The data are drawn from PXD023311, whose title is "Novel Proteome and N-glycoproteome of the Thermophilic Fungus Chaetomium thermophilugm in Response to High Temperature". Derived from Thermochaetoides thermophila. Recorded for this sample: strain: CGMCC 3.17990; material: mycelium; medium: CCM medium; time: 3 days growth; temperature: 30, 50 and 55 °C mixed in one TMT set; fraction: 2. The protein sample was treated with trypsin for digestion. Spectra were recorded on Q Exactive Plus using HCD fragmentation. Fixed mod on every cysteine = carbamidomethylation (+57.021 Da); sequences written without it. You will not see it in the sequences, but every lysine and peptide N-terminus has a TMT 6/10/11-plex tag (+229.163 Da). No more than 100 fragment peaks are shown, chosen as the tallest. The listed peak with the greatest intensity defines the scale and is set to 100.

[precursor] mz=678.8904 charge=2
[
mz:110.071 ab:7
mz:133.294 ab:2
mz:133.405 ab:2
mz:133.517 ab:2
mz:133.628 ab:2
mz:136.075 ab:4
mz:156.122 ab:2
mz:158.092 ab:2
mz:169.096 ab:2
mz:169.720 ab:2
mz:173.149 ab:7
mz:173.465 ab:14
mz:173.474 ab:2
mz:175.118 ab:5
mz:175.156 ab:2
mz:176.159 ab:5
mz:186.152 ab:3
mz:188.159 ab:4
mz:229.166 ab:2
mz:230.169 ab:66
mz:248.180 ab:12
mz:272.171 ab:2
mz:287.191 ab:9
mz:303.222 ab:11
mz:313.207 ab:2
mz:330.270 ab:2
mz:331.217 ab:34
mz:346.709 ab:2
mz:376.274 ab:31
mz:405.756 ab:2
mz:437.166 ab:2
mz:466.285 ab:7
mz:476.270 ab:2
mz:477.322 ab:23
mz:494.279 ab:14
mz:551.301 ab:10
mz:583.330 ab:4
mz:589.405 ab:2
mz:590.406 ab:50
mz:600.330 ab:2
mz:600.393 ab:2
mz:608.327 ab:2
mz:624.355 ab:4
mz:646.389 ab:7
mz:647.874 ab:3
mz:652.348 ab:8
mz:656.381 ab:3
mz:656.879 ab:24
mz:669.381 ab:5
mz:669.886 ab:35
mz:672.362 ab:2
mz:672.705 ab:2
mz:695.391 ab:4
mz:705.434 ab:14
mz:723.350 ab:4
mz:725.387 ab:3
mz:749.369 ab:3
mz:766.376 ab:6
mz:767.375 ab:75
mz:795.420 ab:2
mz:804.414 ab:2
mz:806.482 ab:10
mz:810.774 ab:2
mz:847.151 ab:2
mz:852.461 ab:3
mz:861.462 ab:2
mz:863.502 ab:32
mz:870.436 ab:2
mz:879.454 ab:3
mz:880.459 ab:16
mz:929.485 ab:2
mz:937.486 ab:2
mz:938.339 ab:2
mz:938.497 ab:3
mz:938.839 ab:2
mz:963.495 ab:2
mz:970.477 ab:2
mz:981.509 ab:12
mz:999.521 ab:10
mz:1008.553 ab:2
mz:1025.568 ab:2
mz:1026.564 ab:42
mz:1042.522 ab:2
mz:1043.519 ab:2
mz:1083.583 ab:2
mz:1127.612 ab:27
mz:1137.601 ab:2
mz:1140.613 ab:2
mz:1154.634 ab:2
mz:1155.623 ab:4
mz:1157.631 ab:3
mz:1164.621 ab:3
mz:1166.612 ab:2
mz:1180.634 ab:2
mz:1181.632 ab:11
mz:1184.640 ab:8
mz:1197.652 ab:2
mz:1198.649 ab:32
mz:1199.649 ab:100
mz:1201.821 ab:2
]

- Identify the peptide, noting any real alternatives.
  TYGTDITK, very high, 99%

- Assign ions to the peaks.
  y_1+ = 376.274 | y_2+ = 477.322 | y_3+ = 590.406 | y_4+ = 705.434 | y_5+ = 806.482 | y_6+ = 863.502 | y_7+ = 1026.564 | b_1+ = 331.217 | b_2+ = 494.279 | b_3+ = 551.301 | b_4+ = 652.348 | b_5+ = 767.375 | b_6+ = 880.459 | b_7+ = 981.509 | y_7-H2O+ = 1008.553 | b_2-H2O+ = 476.270 | b_5-H2O+ = 749.369 | b_7-H2O+ = 963.495 | a_1+ = 303.222 | a_2+ = 466.285 | a_4+ = 624.355 | a_6+ = 852.461 | precursor-H2O++ = 669.886 | int. YGTD = 437.166 | imm(Y) = 136.075 | whole tag = 230.169

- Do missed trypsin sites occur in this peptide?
  None were missed.

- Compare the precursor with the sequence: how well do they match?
  Using the theoretical m/z of 678.8924, one obtains an error of -2.9 ppm.